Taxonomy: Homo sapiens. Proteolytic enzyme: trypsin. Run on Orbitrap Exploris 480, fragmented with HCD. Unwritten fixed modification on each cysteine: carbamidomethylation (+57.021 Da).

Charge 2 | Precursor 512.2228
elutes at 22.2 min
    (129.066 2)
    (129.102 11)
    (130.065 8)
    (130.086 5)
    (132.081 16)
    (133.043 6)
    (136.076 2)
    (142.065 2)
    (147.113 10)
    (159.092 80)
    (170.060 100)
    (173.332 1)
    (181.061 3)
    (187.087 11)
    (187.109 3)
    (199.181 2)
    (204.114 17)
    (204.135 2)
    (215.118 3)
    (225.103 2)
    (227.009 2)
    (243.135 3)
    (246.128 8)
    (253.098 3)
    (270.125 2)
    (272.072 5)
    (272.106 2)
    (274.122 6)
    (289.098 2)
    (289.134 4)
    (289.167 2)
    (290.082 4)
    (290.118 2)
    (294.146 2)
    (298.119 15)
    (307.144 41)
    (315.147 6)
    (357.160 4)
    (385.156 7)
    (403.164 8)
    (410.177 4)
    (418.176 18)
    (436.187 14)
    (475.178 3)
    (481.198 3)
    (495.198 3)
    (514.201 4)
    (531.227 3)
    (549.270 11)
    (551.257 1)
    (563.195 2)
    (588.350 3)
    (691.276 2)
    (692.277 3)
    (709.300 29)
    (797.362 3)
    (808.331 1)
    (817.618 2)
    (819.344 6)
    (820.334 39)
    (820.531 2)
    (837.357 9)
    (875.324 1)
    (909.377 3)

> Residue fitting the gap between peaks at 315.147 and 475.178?
Subtraction gives 160.031, which matches the residue mass of cysteine (C) with carbamidomethylation (160.031).

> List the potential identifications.
#1 WQCIECK (high)

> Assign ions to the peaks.
129.102 -> y1-H2O, 130.086 -> y1-NH3, 133.043 -> Imm-C(cam), 147.113 -> y1, 159.092 -> Imm-W, 243.135 -> int. IE, 246.128 -> int. CI-CO, 272.072 -> int. EC-H2O, 274.122 -> int. CI, 289.098 -> int. QC, 289.134 -> y2-H2O, 290.082 -> int. EC, 290.118 -> y2-NH3, 298.119 -> b2-NH3, 307.144 -> y2, 315.147 -> b2, 385.156 -> int. CIE-H2O, 403.164 -> int. CIE, 410.177 -> y6-H2O²⁺, 418.176 -> y3-H2O, 436.187 -> y3, 475.178 -> b3, 531.227 -> int. QCIE, 549.270 -> y4, 563.195 -> int. CIEC, 692.277 -> y5-NH3, 709.300 -> y5, 819.344 -> y6-H2O, 820.334 -> y6-NH3, 837.357 -> y6

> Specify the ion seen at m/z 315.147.
That peak, m/z 315.147, is b2: the first 2 residues (WQ), charge 1+.

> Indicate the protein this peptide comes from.
Zinc finger protein neuro-d4 (DPF1, Q92782), residues 320 to 326; number of other genes with the same peptide: 4.

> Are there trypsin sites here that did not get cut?
None.

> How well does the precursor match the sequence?
The calculated m/z equals 512.2230; accordingly, the error equals -0.3 ppm.